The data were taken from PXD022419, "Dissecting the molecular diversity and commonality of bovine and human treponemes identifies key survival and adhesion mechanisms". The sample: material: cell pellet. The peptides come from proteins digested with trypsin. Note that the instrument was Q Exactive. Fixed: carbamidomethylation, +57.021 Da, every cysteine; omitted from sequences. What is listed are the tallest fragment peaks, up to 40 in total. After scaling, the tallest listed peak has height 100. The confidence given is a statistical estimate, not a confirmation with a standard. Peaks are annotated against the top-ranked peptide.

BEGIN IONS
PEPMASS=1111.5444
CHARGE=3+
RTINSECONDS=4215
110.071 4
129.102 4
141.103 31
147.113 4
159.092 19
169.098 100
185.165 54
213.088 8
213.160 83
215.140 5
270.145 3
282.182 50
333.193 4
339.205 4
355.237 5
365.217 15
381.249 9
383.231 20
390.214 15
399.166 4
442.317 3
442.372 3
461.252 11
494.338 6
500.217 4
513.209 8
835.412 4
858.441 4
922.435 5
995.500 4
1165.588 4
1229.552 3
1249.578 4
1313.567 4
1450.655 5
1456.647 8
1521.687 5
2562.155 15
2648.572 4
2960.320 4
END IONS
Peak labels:
y1 147.113
y2 333.193
y3 390.214
y4 461.252
y8 835.412
y13 1456.647
b2 213.160
b5 494.338
y1-H2O 129.102
a2 185.165
internal IPA 282.182
internal PAIT 383.231
internal PDW 399.166
internal TPDW 500.217
internal PDWN 513.209
immonium H 110.071
immonium W 159.092
Peptide: VLIPAITPDWNSLEAQAGYSM[+15.9949]HSGGM[+15.9949]LAGWK
Confidence in the match: very likely, 90%
Formula: C149H226N38O45S2; Calculated mass: 3331.6006 Da; Mass error: +3.2 ppm; Matched intensity: 55%; Protein match: NAD(P)-dependent alcohol dehydrogenase (adh, A0A0B7H1Q9); Precursor neutral mass: 3331.611 Da; Stretches of unproven order: V1-L2, I3-A5, I6-G18, Y19-S23, G24-L27